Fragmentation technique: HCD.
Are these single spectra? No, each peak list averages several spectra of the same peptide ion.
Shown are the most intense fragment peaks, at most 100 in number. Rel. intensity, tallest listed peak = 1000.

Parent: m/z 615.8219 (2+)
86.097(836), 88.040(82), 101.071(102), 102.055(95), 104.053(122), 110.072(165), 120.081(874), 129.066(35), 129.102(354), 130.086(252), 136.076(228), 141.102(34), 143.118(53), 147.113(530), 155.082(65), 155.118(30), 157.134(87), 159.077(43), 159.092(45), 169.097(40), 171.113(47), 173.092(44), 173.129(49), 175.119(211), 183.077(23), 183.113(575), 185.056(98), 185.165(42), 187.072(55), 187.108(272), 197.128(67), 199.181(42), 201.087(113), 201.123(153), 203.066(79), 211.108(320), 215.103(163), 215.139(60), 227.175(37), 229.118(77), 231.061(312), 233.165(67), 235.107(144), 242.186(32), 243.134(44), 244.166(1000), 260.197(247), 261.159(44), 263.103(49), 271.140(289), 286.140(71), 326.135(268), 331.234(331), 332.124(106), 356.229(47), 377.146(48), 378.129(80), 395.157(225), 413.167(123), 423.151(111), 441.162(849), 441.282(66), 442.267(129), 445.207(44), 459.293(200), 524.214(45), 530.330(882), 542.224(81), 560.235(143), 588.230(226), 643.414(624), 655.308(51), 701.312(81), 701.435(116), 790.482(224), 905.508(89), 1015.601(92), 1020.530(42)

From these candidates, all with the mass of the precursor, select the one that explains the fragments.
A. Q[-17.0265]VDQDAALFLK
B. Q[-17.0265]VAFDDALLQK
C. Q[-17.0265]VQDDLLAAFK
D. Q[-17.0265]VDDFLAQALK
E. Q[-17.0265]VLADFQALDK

Best fit: D
Matching the b and y ions to the spectrum gives 6 for A, 3 for B, 3 for C, 14 for D and 3 for E.

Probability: 99%
Fragment ions: 530.330 [y5]; 120.081 [imm(F)]; 441.162 [b4]; 86.097 [imm(L/I)]; 643.414 [y6]; 183.113 [a2]; 147.113 [y1]; 129.102 [y1-18]; 331.234 [y3]; 211.108 [b2]; 231.061 [int. DD]; 271.140 [int. AQA]; 187.108 [int. VD-28]; 326.135 [b3]; 130.086 [y1-17]; 260.197 [y2]; 588.230 [b5]; 790.482 [y7]; 459.293 [y4]; 215.103 [int. VD]; 235.107 [int. DF-28]; 560.235 [a5]; 442.267 [y4-17]; 413.167 [a4]; 423.151 [b4-18]; 101.071 [imm(Q)]; 905.508 [y8]; 88.040 [imm(D)]; 701.312 [b6]; 378.129 [int. DDF]; 203.066 [int. DD-28]; 233.165 [int. FL-28]; 441.282 [y4-18]; 263.103 [int. DF]; 261.159 [int. FL]; 1020.530 [y9]; 242.186 [y2-18]